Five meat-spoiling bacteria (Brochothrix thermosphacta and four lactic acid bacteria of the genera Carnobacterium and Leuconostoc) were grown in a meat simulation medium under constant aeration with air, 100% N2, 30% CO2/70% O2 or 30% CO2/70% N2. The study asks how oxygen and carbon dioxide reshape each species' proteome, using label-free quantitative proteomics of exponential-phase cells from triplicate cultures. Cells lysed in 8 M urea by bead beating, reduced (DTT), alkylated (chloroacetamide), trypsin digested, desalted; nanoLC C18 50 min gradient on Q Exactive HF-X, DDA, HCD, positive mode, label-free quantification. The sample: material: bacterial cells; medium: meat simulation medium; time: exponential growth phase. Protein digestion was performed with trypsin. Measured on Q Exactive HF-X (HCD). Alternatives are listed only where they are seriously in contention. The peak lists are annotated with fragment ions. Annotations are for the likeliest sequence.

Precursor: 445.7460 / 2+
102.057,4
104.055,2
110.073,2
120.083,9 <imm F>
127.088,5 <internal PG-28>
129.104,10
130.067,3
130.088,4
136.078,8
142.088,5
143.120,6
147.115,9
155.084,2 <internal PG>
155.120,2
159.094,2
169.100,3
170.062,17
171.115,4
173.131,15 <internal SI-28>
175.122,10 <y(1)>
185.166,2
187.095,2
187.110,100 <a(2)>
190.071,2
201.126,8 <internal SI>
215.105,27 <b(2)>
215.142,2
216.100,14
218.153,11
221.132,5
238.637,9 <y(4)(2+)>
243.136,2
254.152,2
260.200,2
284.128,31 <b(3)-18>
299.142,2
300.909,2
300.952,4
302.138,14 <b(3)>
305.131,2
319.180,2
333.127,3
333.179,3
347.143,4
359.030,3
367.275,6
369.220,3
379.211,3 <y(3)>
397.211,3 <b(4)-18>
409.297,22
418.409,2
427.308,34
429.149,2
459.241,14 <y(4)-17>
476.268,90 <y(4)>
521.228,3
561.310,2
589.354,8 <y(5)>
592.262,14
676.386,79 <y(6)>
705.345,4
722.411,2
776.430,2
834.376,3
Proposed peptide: DVSIPGFR
Estimated confidence: 98%
Modifications: none
Chemical formula: C40H63N11O12
Explained intensity: 63%
Cleavages seen: 5 of 7
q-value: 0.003
Neutral mass: 889.477 Da
Termini: one end was not made by the enzyme